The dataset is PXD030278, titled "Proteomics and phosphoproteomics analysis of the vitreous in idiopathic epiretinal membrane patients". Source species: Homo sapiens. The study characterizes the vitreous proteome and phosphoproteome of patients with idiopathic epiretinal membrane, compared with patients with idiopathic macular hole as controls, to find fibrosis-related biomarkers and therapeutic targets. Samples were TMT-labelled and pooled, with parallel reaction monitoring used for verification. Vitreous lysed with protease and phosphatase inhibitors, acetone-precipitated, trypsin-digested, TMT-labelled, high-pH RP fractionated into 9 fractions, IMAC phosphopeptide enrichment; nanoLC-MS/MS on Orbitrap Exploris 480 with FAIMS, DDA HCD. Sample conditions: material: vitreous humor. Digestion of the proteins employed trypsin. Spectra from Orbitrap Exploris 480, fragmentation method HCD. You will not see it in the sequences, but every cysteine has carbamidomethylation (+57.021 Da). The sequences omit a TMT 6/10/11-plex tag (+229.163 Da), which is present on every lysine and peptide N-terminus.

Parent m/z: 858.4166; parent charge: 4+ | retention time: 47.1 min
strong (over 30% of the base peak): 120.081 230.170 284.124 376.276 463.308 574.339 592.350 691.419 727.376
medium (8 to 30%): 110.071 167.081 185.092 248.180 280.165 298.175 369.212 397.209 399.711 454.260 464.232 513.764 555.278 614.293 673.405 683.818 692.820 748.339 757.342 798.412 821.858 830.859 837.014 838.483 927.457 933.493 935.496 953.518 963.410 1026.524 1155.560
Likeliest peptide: not identified
Neutral mass: 3429.637 Da